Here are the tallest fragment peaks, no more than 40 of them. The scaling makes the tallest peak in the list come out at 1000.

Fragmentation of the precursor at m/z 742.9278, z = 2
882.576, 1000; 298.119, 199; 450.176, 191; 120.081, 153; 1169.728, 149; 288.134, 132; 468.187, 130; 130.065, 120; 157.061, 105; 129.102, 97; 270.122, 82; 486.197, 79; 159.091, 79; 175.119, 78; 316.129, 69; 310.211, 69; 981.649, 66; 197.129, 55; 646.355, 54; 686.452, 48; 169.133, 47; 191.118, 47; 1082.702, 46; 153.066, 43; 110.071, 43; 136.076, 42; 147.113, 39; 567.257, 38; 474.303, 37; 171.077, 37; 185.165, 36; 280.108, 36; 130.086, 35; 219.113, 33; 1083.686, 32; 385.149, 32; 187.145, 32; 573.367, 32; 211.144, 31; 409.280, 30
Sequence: EWSTVPVLVLSVR, probability 0.99
Modified residues: none; Chemical formula: C69H113N17O19; Theoretical neutral mass: 1483.8399 Da; Precursor error: +0.8 ppm
Annotated peaks: 175.119 -> y1+ | 474.303 -> y4+ | 573.367 -> y5+ | 686.452 -> y6+ | 882.576 -> y8+ | 981.649 -> y9+ | 1082.702 -> y10+ | 1169.728 -> y11+ | 316.129 -> b2+ | 298.119 -> b2-H2O+ | 385.149 -> b3-H2O+ | 486.197 -> b4-H2O+ | 288.134 -> a2+ | 169.133 -> internal VP-CO | 197.129 -> internal VP | 310.211 -> internal PVL | 409.280 -> internal VPVL | 159.091 -> imm. W

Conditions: The peptides come from proteins digested with trypsin. Measurements were performed with Q Exactive as the instrument.